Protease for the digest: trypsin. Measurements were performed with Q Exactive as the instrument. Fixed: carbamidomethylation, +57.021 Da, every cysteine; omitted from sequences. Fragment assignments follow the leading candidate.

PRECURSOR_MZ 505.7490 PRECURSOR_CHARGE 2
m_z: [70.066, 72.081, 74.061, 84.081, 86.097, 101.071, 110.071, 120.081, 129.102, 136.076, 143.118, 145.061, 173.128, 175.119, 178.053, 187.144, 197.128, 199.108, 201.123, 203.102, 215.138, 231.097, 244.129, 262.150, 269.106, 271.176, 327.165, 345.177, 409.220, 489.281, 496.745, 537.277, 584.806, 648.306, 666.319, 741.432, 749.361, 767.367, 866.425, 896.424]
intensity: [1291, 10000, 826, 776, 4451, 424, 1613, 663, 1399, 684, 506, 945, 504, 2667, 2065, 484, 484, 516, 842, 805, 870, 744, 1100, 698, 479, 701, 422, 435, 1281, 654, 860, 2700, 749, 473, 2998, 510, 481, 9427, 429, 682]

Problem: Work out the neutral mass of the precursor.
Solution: From (m/z − 1.00728) × 2 we get 1009.483 Da.

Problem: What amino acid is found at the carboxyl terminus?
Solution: Arginine, R.

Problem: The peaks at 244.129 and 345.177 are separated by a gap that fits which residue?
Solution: The interval measures 101.048 and matches threonine (T), residue mass 101.048.

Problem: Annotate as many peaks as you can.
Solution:
72.08: Imm-V
74.06: Imm-T
101.07: Imm-Q
120.08: Imm-F
145.06: b2
173.13: internal-VT-28
175.12: y1
201.12: internal-VT
203.10: internal-TE-28
231.10: internal-TE
244.13: b3
262.15: y2
327.17: b4-18
345.18: b4
409.22: y3
496.75: precursor-18^2
537.28: y4
648.31: y5-18
666.32: y5
767.37: y6

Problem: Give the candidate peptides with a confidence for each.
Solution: SGVTEQFSR - near certain

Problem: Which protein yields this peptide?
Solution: Transcriptional repressor NrdR (nrdR, A0A9R0NUK0), residues 9 to 17.

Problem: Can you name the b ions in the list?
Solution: b2, b3 and b4.